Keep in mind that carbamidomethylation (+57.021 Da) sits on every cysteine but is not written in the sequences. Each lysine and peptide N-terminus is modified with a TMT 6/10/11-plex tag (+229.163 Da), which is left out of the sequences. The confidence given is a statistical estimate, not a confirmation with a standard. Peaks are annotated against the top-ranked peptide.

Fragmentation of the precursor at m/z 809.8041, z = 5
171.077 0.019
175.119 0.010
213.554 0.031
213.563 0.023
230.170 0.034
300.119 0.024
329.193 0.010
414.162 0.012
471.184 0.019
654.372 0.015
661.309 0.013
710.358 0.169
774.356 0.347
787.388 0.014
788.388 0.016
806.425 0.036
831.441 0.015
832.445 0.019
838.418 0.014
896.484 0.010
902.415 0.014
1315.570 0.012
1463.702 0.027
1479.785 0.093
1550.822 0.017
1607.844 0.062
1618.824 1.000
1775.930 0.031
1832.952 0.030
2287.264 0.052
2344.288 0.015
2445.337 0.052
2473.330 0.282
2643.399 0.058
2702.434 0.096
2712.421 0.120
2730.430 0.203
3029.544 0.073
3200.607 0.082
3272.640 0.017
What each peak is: none
Match: unknown

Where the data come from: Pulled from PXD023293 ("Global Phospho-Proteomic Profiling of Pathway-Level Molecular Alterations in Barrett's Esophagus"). Material from Homo sapiens was analysed. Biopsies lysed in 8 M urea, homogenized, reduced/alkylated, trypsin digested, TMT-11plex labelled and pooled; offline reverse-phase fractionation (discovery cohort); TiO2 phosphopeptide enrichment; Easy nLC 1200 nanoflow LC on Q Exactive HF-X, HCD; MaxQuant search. Conditions of this sample: material: esophageal biopsy; multiplexed: Barrett's esophagus, paired adjacent normal and non-Barrett's control biopsies. Protease for the digest: trypsin. Analysis was carried out on Q Exactive HF-X. Fragment peaks have been charge-reduced to 1+ wherever their charge could be determined.